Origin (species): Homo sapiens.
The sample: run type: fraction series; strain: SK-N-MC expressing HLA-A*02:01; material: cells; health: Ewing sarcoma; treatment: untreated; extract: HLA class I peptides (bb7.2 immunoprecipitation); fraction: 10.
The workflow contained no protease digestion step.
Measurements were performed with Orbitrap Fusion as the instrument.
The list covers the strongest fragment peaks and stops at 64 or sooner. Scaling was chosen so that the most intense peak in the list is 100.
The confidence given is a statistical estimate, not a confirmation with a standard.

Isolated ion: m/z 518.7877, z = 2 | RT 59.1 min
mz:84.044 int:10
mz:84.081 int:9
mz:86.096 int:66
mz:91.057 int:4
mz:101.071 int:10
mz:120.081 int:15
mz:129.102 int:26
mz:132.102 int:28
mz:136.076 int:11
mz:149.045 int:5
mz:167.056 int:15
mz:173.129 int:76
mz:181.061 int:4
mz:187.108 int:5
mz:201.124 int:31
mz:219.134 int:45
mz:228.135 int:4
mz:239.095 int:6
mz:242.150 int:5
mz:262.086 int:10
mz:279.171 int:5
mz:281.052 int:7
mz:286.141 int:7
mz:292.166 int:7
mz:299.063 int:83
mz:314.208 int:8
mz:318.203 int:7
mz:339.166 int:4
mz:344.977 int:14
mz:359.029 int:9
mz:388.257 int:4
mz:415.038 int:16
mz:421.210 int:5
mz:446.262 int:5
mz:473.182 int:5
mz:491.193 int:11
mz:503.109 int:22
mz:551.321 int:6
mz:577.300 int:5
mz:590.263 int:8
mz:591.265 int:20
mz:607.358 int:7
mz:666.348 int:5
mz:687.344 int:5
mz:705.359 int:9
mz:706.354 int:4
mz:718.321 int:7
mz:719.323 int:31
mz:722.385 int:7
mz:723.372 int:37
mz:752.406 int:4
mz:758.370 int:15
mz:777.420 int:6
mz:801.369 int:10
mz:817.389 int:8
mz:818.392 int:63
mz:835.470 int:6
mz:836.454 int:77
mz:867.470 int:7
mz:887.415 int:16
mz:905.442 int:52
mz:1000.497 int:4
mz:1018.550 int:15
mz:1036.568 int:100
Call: SIIGDYKQI
Estimated confidence: secure, 99%
Modifications: none
Cleavages seen: 7 of 8
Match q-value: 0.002
Source protein: Rab GTPase-activating protein 1 (RABGAP1, Q9Y3P9)
Protein positions: 932-940
Protein's organism: Homo sapiens
Order not shown by the fragments: S1-I2
Ion assignments: imm. Q-NH3 84.044, imm. K-NH3 84.081, imm. L/I 86.096, imm. Q 101.071, y1 132.102, imm. Y 136.076, a2 173.129, b2 201.124, y2-H2O 242.150, int(IGD) 286.141, b3 314.208, y3 388.257, y4 551.321, y5 666.348, y6-H2O 705.359, y6 723.372, b7 777.420, y7 836.454, prec 1036.568
Further peaks fit a co-eluting peptide: NM(ox)TQVQVSL (2+, m/z 518.26): y2 219.134, b2 262.086, y3 318.203, y4 446.262, b4 491.193, b5 590.263, b6 718.321, b7 817.389